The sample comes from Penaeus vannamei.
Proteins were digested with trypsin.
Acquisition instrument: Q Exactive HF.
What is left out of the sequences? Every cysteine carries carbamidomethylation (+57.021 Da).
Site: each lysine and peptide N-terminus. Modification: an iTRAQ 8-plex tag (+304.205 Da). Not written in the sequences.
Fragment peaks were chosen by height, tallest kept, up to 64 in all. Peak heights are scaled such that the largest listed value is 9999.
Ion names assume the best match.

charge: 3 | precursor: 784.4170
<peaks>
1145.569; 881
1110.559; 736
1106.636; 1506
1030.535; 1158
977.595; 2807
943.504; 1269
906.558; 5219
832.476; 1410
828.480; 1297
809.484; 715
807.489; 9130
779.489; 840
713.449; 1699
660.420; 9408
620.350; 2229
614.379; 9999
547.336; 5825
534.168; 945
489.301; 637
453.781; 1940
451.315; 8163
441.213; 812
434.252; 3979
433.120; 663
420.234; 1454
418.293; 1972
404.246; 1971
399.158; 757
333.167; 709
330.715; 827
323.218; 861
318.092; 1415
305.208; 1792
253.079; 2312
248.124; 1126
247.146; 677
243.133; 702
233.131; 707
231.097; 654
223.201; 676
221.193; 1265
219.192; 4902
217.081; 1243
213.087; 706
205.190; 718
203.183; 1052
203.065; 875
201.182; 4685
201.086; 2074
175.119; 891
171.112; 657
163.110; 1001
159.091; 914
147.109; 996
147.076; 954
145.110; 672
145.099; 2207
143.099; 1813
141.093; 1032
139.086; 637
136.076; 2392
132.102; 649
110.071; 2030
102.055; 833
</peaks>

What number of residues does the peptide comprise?
The peptide is 15 residues long.

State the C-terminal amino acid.
K = lysine.

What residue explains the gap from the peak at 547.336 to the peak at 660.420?
The difference is 113.084, which corresponds to leucine or isoleucine (L/I), residue mass 113.084.

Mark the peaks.
imm(E) (102.055) | imm(Y) (136.076) | VA internal (171.112) | AE internal (201.086) | DS internal (203.065) | ET-H2O internal (213.087) | TD internal (217.081) | ET internal (231.097) | b1 (434.252) | y1 (451.315) | b2 (547.336) | y2 (614.379) | b3 (660.420) | y3 (713.449) | a4 (779.489) | b4 (807.489) | y4 (828.480) | b5 (906.558) | b6 (977.595) | b7 (1106.636)

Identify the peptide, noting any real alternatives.
EIIFVAETDSNDVYK
Estimated confidence: fairly high, 90%

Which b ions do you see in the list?
b1, b2, b3, b4, b5, b6 and b7.

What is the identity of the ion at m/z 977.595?
At m/z 977.595 the ion is b6, which denotes the first 6 residues (EIIFVA), charge 1+.

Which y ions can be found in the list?
y1, y2, y3 and y4.

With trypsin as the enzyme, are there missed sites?
Missed cleavages: none.